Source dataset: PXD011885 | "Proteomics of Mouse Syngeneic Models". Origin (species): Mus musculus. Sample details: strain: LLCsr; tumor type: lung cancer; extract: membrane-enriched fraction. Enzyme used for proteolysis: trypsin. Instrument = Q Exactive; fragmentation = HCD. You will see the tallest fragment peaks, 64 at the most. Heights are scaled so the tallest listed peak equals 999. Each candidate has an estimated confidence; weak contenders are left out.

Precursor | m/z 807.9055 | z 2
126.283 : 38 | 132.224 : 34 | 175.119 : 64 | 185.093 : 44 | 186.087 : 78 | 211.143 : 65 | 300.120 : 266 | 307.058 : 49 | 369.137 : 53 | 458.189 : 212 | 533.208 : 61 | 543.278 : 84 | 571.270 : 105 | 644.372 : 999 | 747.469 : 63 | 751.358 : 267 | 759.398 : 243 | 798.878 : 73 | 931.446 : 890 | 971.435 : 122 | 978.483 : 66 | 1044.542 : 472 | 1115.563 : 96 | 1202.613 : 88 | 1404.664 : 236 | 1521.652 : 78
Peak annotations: y1 = 175.119, PS internal = 185.093, b2 = 211.143, PSD internal = 300.120, PSDSA internal = 458.189, a6 = 543.278, b6 = 571.270, y6 = 644.372, y15++ = 751.358, y7 = 759.398, y9 = 931.446, b10 = 971.435, y11 = 1115.563, y14 = 1404.664
Peptide matches: {"LPSDSALGDDPASLTR": "firm"}
Matched intensity: 76%
Bonds covered: 8 of 15
Precursor neutral mass: 1613.796 Da
Residues whose order the peaks leave open: S3-S5, G8-D9, P11-T15